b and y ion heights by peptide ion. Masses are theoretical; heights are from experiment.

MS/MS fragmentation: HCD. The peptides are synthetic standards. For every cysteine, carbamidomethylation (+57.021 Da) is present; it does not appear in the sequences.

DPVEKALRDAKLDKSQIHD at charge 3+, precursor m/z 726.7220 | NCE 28
134.045 6 y1+
213.087 21 b2+
271.104 100 y2+
312.155 25 b3+
384.188 13 y3+
441.198 21 b4+
455.261 12 b8++
478.246 12 y8++
512.775 11 b9++
542.293 10 y9++
577.812 64 y10++
599.278 19 y5+
612.341 46 b11++
640.330 7 b6+
668.883 47 b12++
713.376 12 y12++
769.918 9 y13++
790.444 16 b14++
805.436 53 y14++
842.400 21 y7+
869.484 54 y15++
897.989 23 b16++
909.515 13 b8+
934.005 73 y16++
954.531 57 b17++
983.539 27 y17++
1024.542 27 b9+

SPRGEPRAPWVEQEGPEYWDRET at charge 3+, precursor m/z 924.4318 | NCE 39
120.066 13 y1+
185.092 15 b2+
341.193 21 b3+
390.709 40 b7++
398.215 14 b4+
405.209 89 y3+
520.236 28 y4+
527.257 100 b5+
567.794 16 b10++
617.328 26 b11++
681.849 37 b12++
706.315 24 y5+
745.879 17 b13++
810.400 42 b14++
838.911 28 b15++
869.379 42 y6+
951.958 45 b17++
998.421 11 y7+
1095.474 19 y8+
1123.019 15 y18++
1152.496 56 y9+
1184.043 18 b20++
1281.538 17 y10+
1409.597 17 y11+
1538.639 19 y12+

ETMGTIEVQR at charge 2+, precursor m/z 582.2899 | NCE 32
175.119 66 y1+
231.098 14 b2+
303.178 16 y2+
402.246 29 y3+
531.289 70 y4+
644.373 56 y5+
745.420 26 y6+
802.442 100 y7+
933.482 44 y8+

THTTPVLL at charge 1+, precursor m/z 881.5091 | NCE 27
239.114 77 b2+
245.186 10 y2+
340.162 36 b3+
441.209 100 b4+
441.307 72 y4+
542.355 31 y5+
637.330 62 b6+
643.403 9 y6+
750.414 72 b7+
780.461 11 y7+

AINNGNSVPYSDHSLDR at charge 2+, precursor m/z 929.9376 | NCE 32
175.119 18 y1+
185.128 8 b2+
290.146 2 y2+
299.171 6 b3+
403.230 5 y3+
413.214 3 b4+
470.236 6 b5+
490.262 10 y4+
545.252 2 y9++
627.321 32 y5+
671.311 2 b7+
742.348 5 y6+
770.379 2 b8+
829.380 10 y7+
867.432 2 b9+
992.443 5 y8+
1089.496 100 y9+
1188.564 5 y10+
1275.596 6 y11+

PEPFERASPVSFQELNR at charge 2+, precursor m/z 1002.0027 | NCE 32
175.119 13 y1+
227.103 8 b2+
289.162 1 y2+
402.246 11 y3+
531.289 2 y4+
702.373 22 y12++
756.367 3 b6+
801.383 3 b14++
888.955 100 y15++
914.437 3 b8+
1089.569 12 y9+
1176.601 11 y10+
1247.638 12 y11+

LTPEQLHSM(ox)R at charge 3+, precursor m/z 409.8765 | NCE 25
175.119 2 y1+
205.097 1 y3++
215.139 22 b2+
273.626 2 y4++
322.154 1 y2+
330.168 1 y5++
394.198 4 y6++
409.186 10 y3+
458.719 9 y7++
507.245 100 y8++
546.245 12 y4+
557.769 6 y9++
569.293 1 b5+
659.329 6 y5+
787.388 7 y6+
916.431 2 y7+

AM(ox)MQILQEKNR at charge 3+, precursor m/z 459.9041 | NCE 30
175.119 13 y1+
219.080 41 b2+
289.162 14 y2+
337.683 6 y5++
394.225 25 y6++
417.257 23 y3+
450.767 30 y7++
478.179 8 b4+
514.796 26 y8++
546.299 44 y4+
580.316 100 y9++
591.263 4 b5+
653.834 11 y10++
674.358 65 y5+
787.442 70 y6+
900.526 54 y7+
1028.585 6 y8+

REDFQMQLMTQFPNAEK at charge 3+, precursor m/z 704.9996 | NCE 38
147.113 11 y1+
276.155 4 y2+
279.648 3 y5++
286.151 4 b2+
338.656 12 b5++
347.193 16 y3+
401.178 38 b3+
404.176 3 b6++
461.235 10 y4+
468.206 2 b7++
524.748 5 b8++
548.246 30 b4+
558.288 100 y5+
676.305 97 b5+
705.357 52 y6+
807.345 34 b6+
833.415 6 y7+
934.463 18 y8+
935.404 56 b7+
1048.488 20 b8+
1065.503 9 y9+
1178.587 4 y10+
1280.576 1 b10+

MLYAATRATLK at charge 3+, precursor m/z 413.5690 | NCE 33
147.113 47 y1+
245.132 13 b2+
260.197 11 y2+
345.219 2 y6++
361.245 2 y3+
380.737 11 y7++
416.256 29 y8++
432.282 4 y4+
497.788 49 y9++
554.330 10 y10++
588.383 4 y5+
689.430 21 y6+
760.468 71 y7+
831.505 100 y8+
994.568 17 y9+

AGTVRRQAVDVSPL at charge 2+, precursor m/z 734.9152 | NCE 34
129.066 1 b2+
229.155 29 y2+
230.114 1 b3+
316.187 6 y3+
385.225 1 b7++
420.744 1 b8++
470.278 2 b9++
485.283 1 b5+
527.791 100 b10++
577.325 5 b11++
620.362 1 y11++
620.841 10 b12++
641.384 1 b6+
669.368 2 b13++
670.886 1 y12++
699.397 1 y13++
939.548 1 b9+
984.547 1 y9+
1054.575 1 b10+
1153.644 1 b11+

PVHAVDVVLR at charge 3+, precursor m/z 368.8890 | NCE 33
167.597 5 b3++
175.119 100 y1+
197.128 7 b2+
288.203 46 y2+
310.164 13 b6++
334.187 25 b3+
387.271 38 y3+
405.224 16 b4+
486.340 26 y4+
601.367 27 y5+
619.320 13 b6+

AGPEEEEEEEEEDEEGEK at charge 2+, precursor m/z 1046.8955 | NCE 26
147.113 6 y1+
226.119 3 b3+
276.155 3 y2+
333.177 22 y3+
355.161 12 b4+
462.219 12 y4+
484.204 18 b5+
591.262 12 y5+
613.246 20 b6+
706.289 19 y6+
742.289 19 b7+
835.332 19 y7+
871.332 19 b8+
964.374 28 y8+
982.866 100 y16++
1000.374 18 b9+
1011.377 17 y17++
1093.417 30 y9+
1129.417 13 b10+
1222.459 31 y10+
1258.459 7 b11+
1351.502 25 y11+
1387.502 4 b12+
1480.545 20 y12+
1502.529 3 b13+
1609.587 12 y13+
1631.572 2 b14+
1738.630 6 y14+
1760.614 1 b15+
1946.678 1 b17+

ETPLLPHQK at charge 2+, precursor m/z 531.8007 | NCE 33
147.113 7 y1+
231.098 8 b2+
255.145 1 y4++
275.171 13 y2+
311.687 1 y5++
328.150 1 b3+
368.229 1 y6++
412.230 23 y3+
416.756 68 y7++
441.234 2 b4+
467.279 3 y8++
509.283 100 y4+
554.318 1 b5+
622.367 35 y5+
735.451 19 y6+
788.430 1 b7+
832.504 37 y7+
916.489 1 b8+